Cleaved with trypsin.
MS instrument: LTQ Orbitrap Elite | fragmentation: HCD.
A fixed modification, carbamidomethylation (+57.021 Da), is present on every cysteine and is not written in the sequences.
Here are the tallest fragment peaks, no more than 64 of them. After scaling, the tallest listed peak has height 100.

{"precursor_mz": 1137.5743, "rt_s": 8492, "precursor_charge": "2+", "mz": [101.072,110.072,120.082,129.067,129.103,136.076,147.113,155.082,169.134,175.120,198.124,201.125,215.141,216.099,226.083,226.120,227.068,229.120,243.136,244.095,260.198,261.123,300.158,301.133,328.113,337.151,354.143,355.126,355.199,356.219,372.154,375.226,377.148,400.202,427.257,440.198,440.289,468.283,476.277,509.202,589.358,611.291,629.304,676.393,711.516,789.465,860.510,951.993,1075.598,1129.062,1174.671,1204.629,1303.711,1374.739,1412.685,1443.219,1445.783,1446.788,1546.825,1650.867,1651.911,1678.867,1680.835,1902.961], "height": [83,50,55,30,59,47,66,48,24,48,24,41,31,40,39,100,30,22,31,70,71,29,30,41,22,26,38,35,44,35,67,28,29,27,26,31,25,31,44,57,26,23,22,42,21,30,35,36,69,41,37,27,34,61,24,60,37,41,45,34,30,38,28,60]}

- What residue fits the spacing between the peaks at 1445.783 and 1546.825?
  Difference 101.042, in line with threonine (T) (residue mass 101.048).

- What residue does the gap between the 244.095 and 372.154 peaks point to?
  The gap is 128.059, which matches glutamine (Q), residue mass 128.059.

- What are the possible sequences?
  QDQPGAMTAAEVSQALSLTDLK [0.99]

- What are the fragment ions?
  101.072 [a1]; 129.067 [GA internal]; 129.103 [y1-H2O]; 147.113 [y1]; 155.082 [PG internal]; 198.124 [QP-CO internal]; 201.125 [LS internal]; 215.141 [LT internal]; 216.099 [a2]; 226.083 [b2-H2O]; 226.120 [QP internal]; 227.068 [b2-NH3]; 229.120 [EV internal]; 244.095 [b2]; 260.198 [y2]; 300.158 [AEV internal]; 354.143 [b3-H2O]; 355.126 [b3-NH3]; 372.154 [b3]; 375.226 [y3]; 476.277 [y4]; 509.202 [b5-NH3]; 589.358 [y5]; 676.393 [y6]; 789.465 [y7]; 860.510 [y8]; 951.993 [y19++]; 1075.598 [y10]; 1129.062 [p-NH3++]; 1174.671 [y11]; 1303.711 [y12]; 1374.739 [y13]; 1445.783 [y14]; 1446.788 [y14 isotope]; 1546.825 [y15]; 1902.961 [y19]

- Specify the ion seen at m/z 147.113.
  The ion y1 gives the peak at m/z 147.113; it corresponds to the last residue (K), charge 1+.

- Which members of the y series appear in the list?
  y1, y2, y3, y4, y5, y6, y7, y8, y10, y11, y12, y13, y14, y15 and y19.